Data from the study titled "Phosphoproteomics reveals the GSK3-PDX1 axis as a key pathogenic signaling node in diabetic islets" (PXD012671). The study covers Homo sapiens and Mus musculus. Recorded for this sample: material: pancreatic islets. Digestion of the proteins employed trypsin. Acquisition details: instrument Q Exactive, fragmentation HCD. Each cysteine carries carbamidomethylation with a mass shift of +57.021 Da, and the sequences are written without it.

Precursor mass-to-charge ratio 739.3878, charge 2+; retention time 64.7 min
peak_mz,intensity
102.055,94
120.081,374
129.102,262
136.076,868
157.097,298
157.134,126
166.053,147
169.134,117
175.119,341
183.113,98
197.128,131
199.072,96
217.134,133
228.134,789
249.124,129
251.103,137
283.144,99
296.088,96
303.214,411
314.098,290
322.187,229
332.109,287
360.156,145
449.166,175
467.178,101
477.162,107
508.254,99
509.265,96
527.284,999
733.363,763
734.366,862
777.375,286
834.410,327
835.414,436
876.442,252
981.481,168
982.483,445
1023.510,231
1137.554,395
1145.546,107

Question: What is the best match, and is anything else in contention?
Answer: GVAINFVTEEDKR [secure]

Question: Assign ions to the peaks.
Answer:
* 175.119 = y1 +R
* 303.214 = y2 +K
* 777.375 = y6
* 876.442 = y7 +V
* 1023.510 = y8 +F
* 1137.554 = y9 +N
* 157.097 = b2 +GV
* 228.134 = b3 +A
* 129.102 = a2
* 102.055 = Imm-E
* 120.081 = Imm-F
Probably co-isolated: ESDYFTPQGEFR, 2+, precursor 738.33. Ions: y2 322.187, b3 332.109, y4 508.254, y6 733.363, y7 834.410, y8 981.481